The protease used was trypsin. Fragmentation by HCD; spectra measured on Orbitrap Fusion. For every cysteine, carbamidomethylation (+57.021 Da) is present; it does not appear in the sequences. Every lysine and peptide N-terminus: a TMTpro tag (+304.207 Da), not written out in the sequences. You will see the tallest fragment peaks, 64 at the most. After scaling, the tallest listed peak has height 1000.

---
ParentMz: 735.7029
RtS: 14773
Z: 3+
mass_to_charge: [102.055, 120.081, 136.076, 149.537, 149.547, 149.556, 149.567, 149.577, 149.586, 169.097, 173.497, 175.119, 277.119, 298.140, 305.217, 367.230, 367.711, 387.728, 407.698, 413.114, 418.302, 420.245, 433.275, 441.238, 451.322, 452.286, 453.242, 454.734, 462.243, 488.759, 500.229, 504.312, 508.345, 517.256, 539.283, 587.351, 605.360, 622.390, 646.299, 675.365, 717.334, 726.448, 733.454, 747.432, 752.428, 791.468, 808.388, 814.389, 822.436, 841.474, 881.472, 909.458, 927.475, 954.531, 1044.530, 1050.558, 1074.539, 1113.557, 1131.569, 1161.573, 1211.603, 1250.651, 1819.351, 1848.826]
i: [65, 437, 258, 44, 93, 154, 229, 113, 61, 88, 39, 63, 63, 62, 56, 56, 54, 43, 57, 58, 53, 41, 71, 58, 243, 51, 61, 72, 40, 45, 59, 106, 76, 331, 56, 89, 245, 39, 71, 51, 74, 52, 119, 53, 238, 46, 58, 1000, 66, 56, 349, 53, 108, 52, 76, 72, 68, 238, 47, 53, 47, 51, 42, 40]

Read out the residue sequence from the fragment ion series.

Given a precursor m/z of 735.7029 and a charge of 3+, the neutral mass equals 2204.087 Da.

Beginning at water plus a proton (19.018), read the y ions from the C-terminus:
y1 175.119: +156.101 = R
y(n) 517.256: +342.137 = a gap (residues unknown)
y(n) 646.299: +129.043 = E
y(n) 717.334: +71.035 = A
y(n) 814.389: +97.055 = P
y(n) 927.475: +113.086 = L/I
y(n) 1074.539: +147.064 = F
y(n) 1161.573: +87.034 = S
Last y ion to MH+: 1043.52 = a gap (residues unknown)

b ions in order from the N-terminus, measured from a proton (1.007):
b1 433.275: +432.268 = Q with the terminal +304.21
b2 504.312: +71.037 = A
b3 605.360: +101.048 = T
b4 752.428: +147.068 = F
b5 881.472: +129.044 = E
b6 1044.530: +163.058 = Y
b7 1131.569: +87.039 = S

The steps fix QATFEYSFLPAE[gap 342.137]R, where a mass stands for residues that they leave open. Mass does not tell L from I, so L stands for either.

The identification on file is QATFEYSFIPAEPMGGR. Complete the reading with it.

Gap 342.137 -> PMGG (342.136)
Calculated mass 2204.090 Da; observed 2204.087 Da.

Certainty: firm, 99%
Fragment annotation:
- 102.055: imm. E
- 120.081: imm. F
- 136.076: imm. Y
- 169.097: internal PA
- 175.119: y1
- 277.119: internal FE
- 298.140: internal PAE
- 305.217: whole tag
- 407.698: y8++
- 433.275: b1
- 500.229: y5-NH3
- 504.312: b2
- 517.256: y5
- 587.351: b3-H2O
- 605.360: b3
- 646.299: y6
- 717.334: y7
- 752.428: b4
- 814.389: y8
- 881.472: b5
- 909.458: y9-H2O
- 927.475: y9
- 1044.530: b6
- 1074.539: y10
- 1113.557: b7-H2O
- 1131.569: b7
- 1161.573: y11